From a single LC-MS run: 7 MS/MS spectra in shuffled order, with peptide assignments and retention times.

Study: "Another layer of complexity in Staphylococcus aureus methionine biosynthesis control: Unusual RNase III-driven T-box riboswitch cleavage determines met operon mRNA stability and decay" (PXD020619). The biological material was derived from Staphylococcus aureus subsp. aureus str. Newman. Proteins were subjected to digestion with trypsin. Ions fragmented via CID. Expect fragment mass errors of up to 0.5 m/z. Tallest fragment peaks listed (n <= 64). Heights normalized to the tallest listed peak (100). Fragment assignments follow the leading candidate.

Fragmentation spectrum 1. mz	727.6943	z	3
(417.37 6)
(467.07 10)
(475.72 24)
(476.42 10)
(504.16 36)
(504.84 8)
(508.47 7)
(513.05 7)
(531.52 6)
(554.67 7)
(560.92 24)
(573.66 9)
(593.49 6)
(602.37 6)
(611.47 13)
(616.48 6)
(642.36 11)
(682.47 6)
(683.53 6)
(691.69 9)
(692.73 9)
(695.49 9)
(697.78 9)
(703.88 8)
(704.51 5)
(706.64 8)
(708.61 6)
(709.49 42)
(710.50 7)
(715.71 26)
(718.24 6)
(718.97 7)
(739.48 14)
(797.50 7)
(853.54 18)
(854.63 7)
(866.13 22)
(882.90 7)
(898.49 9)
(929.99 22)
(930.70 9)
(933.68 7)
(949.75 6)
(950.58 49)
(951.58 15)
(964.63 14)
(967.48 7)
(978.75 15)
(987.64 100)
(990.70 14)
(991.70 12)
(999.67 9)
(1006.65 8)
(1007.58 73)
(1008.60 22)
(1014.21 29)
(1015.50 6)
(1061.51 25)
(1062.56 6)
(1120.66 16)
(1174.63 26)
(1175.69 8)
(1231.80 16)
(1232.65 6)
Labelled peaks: 417.37 = y3, 611.47 = y5, 682.47 = y6, 739.48 = y7, 853.54 = y8, 950.58 = y9, 1007.58 = y10, 504.16 = y10^2+, 1120.66 = y11, 560.92 = y11^2+, 642.36 = y12^2+, 866.13 = y16^2+, 929.99 = y18^2+, 987.64 = y19^2+, 797.50 = b8, 898.49 = b9, 1061.51 = b10, 531.52 = b10^2+, 1174.63 = b11, 1231.80 = b12, 616.48 = b12^2+, 882.90 = b18^2+, 964.63 = b19^2+, 1014.21 = b20^2+, 593.49 = y5-H2O, 854.63 = y8 isotope, 951.58 = y9 isotope, 1008.60 = y10 isotope, 1062.56 = b10 isotope, 1175.69 = b11 isotope, 1232.65 = b12 isotope
Candidate peptides:
1) AK[Label:13C(6)15N(2)]DGASC[Carbamidomethyl]VTYIGPNGAGHYVK[Label:13C(6)15N(2)]	99%
RT: 48.3 min

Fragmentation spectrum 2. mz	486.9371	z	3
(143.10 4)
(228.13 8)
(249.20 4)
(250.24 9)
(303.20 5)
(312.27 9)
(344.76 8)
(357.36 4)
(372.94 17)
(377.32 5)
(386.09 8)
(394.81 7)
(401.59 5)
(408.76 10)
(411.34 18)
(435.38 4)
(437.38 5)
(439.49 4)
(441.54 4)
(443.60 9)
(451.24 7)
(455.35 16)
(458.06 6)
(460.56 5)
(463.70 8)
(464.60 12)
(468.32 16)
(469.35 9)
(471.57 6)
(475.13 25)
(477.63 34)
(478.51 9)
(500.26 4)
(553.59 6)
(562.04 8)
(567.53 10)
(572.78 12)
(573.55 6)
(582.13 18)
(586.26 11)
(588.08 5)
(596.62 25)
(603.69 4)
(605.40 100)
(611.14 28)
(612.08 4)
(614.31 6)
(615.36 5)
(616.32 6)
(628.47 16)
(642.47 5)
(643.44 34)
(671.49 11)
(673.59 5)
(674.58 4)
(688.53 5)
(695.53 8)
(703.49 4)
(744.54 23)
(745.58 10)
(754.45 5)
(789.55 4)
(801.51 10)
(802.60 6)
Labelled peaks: 455.35 = y4, 586.26 = y5, 643.44 = y6, 500.26 = y9^2+, 605.40 = y11^2+, 673.59 = y12^2+, 250.24 = b2, 460.56 = b4, 688.53 = b6, 344.76 = b6^2+, 408.76 = b7^2+, 567.53 = b10^2+
Candidate peptides:
1) LK[Label:13C(6)15N(2)]PILDQGMENGK[Label:13C(6)15N(2)]	99%
RT: 52.1 min

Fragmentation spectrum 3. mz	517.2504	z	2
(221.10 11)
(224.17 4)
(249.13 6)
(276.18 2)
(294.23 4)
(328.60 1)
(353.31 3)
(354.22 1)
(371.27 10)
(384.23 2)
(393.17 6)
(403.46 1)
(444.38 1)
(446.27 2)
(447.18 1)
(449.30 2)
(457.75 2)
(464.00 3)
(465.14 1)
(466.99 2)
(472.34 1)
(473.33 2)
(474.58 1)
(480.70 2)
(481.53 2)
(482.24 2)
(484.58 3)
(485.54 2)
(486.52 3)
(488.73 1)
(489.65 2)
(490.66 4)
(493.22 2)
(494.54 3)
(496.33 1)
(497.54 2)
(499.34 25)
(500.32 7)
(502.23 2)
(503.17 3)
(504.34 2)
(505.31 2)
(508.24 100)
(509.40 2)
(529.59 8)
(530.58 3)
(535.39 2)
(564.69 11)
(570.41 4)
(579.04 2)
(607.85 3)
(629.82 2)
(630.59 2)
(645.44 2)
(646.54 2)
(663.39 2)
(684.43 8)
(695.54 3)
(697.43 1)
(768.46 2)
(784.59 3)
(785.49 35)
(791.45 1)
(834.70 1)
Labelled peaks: 371.27 = y3, 499.34 = y4, 570.41 = y5, 684.43 = y6, 785.49 = y7, 249.13 = b2, 535.39 = b5, 353.31 = y3-H2O, 482.24 = y4-NH3, 446.27 = b4-H2O, 221.10 = a2, 508.24 = p-H2O^2+, 500.32 = y4 isotope
Candidate peptides:
1) TFTNAQGER[Label:13C(6)15N(4)]	99%
RT: 22.2 min

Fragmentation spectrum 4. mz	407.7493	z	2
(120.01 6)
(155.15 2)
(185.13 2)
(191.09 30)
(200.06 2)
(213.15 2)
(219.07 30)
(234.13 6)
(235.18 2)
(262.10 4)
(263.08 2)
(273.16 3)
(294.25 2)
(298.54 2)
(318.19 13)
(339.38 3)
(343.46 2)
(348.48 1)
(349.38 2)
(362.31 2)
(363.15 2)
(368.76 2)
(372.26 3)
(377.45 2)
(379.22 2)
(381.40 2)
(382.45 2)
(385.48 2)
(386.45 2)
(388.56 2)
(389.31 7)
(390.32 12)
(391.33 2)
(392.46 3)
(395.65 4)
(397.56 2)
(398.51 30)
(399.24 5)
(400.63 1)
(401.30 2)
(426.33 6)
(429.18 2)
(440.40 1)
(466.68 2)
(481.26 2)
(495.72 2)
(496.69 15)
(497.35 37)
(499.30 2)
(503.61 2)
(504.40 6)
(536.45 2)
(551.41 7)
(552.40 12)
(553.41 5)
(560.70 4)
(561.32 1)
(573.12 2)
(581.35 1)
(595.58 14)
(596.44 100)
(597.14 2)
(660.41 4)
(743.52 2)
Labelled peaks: 339.38 = y3, 426.33 = y4, 497.35 = y5, 596.44 = y6, 219.07 = b2, 318.19 = b3, 389.31 = b4, 660.41 = b7, 191.09 = a2, 398.51 = p-H2O^2+, 120.01 = imm(F)
Candidate peptides:
1) AFVASAIK[Label:13C(6)15N(2)]	99%
RT: 43.2 min

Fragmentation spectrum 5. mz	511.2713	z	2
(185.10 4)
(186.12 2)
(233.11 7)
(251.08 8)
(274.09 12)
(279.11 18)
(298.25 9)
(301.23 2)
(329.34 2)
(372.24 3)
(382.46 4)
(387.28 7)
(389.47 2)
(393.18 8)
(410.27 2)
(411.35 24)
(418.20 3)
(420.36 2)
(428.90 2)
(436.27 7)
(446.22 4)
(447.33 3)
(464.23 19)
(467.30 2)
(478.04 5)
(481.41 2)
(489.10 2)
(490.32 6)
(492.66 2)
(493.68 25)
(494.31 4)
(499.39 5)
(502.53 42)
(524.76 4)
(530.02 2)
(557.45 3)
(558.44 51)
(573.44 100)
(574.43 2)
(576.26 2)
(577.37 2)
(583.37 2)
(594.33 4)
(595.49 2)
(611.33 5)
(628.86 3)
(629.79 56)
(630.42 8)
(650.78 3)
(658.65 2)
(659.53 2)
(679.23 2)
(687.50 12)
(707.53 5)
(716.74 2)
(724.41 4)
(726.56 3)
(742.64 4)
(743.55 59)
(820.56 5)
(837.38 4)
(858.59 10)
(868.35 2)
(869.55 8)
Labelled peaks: 185.10 = y1, 298.25 = y2, 411.35 = y3, 558.44 = y4, 743.55 = y6, 372.24 = y6^2+, 858.59 = y7, 279.11 = b2, 393.18 = b3, 464.23 = b4, 611.33 = b5, 724.41 = b6, 726.56 = y6-NH3, 446.22 = b4-H2O, 594.33 = b5-NH3, 251.08 = a2, 436.27 = a4, 502.53 = p-H2O^2+
Candidate peptides:
1) YDNAFLLR[Label:13C(6)15N(4)]	99%
RT: 81.9 min

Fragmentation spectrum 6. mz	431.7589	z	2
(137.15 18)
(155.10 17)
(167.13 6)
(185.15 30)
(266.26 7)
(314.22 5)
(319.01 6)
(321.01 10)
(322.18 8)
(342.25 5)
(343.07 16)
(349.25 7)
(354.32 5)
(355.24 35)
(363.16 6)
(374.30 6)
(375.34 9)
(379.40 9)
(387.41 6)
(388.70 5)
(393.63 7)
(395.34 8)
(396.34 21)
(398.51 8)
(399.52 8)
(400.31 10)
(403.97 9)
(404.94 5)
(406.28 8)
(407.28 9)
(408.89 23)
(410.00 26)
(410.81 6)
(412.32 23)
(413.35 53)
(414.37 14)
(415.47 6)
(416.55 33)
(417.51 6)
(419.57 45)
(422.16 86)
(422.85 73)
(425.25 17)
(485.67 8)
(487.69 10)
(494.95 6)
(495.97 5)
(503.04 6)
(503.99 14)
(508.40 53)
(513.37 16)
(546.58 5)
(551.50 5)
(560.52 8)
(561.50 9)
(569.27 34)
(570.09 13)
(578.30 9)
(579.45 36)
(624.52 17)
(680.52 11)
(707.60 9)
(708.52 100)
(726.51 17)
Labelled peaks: 155.10 = y1, 355.24 = y3, 379.40 = b3, 508.40 = b4, 579.45 = b5, 708.52 = b6, 137.15 = y1-H2O, 266.26 = y2-H2O, 561.50 = b5-H2O, 551.50 = a5, 680.52 = a6, 422.85 = p-H2O^2+
Candidate peptides:
1) R[Label:13C(6)15N(4)]IVEAEK[Label:13C(6)15N(2)]	90%
RT: 15.3 min

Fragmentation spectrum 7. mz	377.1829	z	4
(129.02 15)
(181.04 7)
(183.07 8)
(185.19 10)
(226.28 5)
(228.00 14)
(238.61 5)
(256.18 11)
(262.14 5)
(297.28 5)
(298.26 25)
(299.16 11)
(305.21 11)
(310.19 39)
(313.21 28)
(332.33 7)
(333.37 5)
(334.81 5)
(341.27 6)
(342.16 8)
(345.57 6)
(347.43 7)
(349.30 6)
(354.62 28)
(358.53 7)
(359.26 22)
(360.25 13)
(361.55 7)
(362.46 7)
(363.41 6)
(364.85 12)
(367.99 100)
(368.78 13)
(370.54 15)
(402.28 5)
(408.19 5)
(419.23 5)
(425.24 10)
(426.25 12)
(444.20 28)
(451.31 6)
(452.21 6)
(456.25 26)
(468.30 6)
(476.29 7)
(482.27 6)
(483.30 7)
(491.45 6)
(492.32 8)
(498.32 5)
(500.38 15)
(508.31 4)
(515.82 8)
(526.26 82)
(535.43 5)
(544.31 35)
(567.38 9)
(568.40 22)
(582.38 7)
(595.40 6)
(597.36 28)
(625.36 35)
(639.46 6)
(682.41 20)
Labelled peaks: 185.19 = y1, 256.18 = y2, 419.23 = y3, 476.29 = y4, 492.32 = y9^2+, 452.21 = b4, 515.82 = b10^2+, 544.31 = b11^2+
Candidate peptides:
1) HEQGAVHAAEGYAR[Label:13C(6)15N(4)]	95%
RT: 26.1 min